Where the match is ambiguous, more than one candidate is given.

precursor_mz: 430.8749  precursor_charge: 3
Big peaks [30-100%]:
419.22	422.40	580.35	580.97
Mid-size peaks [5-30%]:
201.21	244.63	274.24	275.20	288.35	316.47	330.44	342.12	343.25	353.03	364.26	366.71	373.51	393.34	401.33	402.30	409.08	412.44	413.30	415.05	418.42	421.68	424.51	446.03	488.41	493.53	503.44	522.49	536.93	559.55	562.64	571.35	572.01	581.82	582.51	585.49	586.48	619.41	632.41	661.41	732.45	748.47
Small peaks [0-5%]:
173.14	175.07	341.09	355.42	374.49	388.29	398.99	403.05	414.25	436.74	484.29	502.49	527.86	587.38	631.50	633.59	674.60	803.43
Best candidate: MSSHSSDASIIR 99%
Modified residues: none
Formula: C51H87N17O20S
Mass error: -0.4 ppm
Neutral mass: 1289.603 Da
Interpreted peaks: y1 +R 175.07, y2 +I 288.35, y3 +I 401.33, y4 +S 488.41, y5 +A 559.55, y6 +D 674.60, y10++ 536.93, y11++ +S 580.35, b7 732.45, b7++ 366.71, b8 +A 803.43, b2-H2O or y3++ 201.21, y9++ or b10-H2O++ 493.53

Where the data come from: Species in the dataset: Bathymodiolus thermophilus and Bathymodiolus azoricus. The sample: material: gill tissue. Digested with trypsin. Fragment m/z values are accurate only to about 0.5.